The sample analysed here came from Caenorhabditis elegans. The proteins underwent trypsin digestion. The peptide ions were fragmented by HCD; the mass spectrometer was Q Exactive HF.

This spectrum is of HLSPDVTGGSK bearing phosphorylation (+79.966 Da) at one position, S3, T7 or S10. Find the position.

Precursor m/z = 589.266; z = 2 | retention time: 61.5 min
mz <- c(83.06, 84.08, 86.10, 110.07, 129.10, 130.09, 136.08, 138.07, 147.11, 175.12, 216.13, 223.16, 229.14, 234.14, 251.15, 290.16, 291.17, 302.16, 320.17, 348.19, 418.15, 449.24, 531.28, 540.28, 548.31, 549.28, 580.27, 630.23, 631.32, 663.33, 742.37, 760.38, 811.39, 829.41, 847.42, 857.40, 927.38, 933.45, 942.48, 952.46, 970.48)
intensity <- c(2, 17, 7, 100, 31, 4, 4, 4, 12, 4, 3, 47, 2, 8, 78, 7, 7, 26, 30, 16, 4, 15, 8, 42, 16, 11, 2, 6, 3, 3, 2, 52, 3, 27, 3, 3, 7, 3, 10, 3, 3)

The fragment evidence, y5 at 449.24, y6 at 548.31 and y8 at 760.38, agrees with S3 but not with T7. Evidence: y4 at 348.19, y6 at 548.31 and y8 at 760.38. Fits S3. Does not fit S10. The modification resides on S3; written in full, HLS(+79.97)PDVTGGSK.

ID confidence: 99%
Identified fragments:
immonium K-NH3: 84.08
immonium L/I: 86.10
immonium H: 110.07
y1-H2O: 129.10
y1-NH3: 130.09
y1: 147.11
y2-H2O: 216.13
a2: 223.16
y2: 234.14
b2: 251.15
y3: 291.17
b3-H3PO4: 320.17
y4: 348.19
b3: 418.15
y5: 449.24
y6-NH3: 531.28
parent-H3PO4^2: 540.28
y6: 548.31
b5: 630.23
b6-H3PO4: 631.32
y7: 663.33
y8-H2O: 742.37
y8: 760.38
y9-H3PO4: 829.41
y9: 927.38
b10-H3PO4: 933.45
y10-H3PO4: 942.48